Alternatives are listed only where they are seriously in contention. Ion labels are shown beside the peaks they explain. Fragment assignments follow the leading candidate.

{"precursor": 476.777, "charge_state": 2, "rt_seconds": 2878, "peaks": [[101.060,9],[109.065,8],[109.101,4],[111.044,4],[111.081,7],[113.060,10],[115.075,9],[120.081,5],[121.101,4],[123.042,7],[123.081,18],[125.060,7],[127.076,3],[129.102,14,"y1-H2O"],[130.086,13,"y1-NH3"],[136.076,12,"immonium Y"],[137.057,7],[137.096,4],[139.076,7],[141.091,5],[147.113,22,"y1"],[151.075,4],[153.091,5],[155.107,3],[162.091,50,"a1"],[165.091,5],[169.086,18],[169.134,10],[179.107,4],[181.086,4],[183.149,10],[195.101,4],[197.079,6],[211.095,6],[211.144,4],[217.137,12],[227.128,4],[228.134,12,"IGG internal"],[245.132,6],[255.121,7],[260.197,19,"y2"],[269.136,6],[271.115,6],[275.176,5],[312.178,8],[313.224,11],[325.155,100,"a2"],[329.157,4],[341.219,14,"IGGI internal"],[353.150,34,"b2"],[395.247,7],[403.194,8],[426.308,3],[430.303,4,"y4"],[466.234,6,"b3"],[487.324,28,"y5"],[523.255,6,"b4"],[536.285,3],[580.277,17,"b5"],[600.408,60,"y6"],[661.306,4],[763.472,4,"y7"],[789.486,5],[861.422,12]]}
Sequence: [+26.0157]-YYIGGILK
Assignment confidence: moderate
Next best: [+26.0157]-YYIGGLLK [very low]
These differ only by I and L, which have the same mass.
Neutral mass: 951.539 Da

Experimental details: The protease here was trypsin. These are HCD spectra acquired on Orbitrap Exploris 480.